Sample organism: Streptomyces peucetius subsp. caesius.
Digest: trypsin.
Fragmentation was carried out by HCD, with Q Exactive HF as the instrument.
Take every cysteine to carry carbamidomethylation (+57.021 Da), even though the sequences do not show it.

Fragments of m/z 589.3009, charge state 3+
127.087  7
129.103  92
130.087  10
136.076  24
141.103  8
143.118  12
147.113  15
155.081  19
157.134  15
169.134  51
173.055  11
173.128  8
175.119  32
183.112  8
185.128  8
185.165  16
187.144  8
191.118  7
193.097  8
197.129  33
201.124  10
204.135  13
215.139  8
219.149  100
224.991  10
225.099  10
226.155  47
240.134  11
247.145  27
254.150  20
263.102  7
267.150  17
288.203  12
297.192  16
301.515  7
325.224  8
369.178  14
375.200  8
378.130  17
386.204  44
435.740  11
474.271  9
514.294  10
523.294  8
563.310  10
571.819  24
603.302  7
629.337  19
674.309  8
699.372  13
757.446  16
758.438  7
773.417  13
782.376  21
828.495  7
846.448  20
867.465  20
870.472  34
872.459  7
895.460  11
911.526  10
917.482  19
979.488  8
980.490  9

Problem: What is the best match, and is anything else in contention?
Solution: VFFDDPKAFGQKPVGN (high, 99%)

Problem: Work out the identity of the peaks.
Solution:
y2-NH3	173.055
a2	219.149
b2	247.145
internal PVG	254.150
internal PKA	297.192
internal KPV	325.224
y4-NH3	369.178
internal FDD	378.130
y4	386.204
y5	514.294
y10(2+)	523.294
y11-NH3(2+)	563.310
y11(2+)	571.819
y12(2+)	629.337
y7	699.372
y8	846.448
y9	917.482